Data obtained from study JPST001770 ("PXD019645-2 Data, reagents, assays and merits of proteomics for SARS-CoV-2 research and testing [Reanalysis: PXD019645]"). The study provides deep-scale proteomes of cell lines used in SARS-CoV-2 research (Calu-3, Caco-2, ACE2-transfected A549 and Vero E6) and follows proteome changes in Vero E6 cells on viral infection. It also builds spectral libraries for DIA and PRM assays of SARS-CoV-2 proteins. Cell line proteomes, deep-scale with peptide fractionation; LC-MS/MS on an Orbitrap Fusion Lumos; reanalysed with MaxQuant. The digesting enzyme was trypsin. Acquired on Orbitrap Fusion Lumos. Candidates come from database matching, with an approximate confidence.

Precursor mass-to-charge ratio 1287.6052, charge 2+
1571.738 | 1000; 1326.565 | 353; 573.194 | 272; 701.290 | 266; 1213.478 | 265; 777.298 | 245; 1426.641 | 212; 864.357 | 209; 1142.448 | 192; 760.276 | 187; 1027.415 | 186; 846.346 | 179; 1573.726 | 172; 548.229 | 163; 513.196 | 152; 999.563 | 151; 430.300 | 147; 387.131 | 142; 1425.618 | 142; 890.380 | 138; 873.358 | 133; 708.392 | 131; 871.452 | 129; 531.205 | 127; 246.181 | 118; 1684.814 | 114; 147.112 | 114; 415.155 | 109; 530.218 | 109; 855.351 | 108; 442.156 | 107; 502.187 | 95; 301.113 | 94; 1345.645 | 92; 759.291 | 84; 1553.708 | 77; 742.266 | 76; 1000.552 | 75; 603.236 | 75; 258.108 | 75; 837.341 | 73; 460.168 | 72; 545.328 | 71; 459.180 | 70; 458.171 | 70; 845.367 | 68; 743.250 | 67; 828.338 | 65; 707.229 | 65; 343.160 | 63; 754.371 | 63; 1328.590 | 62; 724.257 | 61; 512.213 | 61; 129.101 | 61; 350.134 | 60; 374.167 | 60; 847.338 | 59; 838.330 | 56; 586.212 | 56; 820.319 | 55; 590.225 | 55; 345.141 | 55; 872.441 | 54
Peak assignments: y1+ (147.112); y2+ (246.181); y4+ (430.300); y5+ (545.328); y6+ (708.392); y7+ (871.452); y11+ (1345.645); y13+ (1571.738); y14+ (1684.814); b6+ (548.229); b8+ (777.298); b9+ (890.380); y1-H2O+ (129.101); b3-H2O+ (258.108); b4-H2O+ (345.141); b5-H2O+ (459.180); b5-NH3+ (460.168); b6-H2O+ (530.218); b6-NH3+ (531.205); b8-H2O+ (759.291); b8-NH3+ (760.276); b9-NH3+ (873.358); AND internal (301.113); NDI internal (343.160); YDA internal (350.134); TSNA internal (374.167); PEC[Carbamidomethyl] internal (387.131); NAND internal (415.155); YYD internal (442.156); PEC[Carbamidomethyl]A internal (458.171); YYDA internal (513.196); PEC[Carbamidomethyl]AD internal (573.194); PEC[Carbamidomethyl]ADK internal (701.290)
Match: SSTSNANDIIPEC[Carbamidomethyl]ADKYYDALVK, secure, 99%
Calculated monoisotopic mass: 2573.1955 Da; Error: +0.1 ppm; Share of listed intensity explained: 58%; Bonds covered: 11 of 22; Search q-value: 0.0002; Precursor neutral mass: 2573.196 Da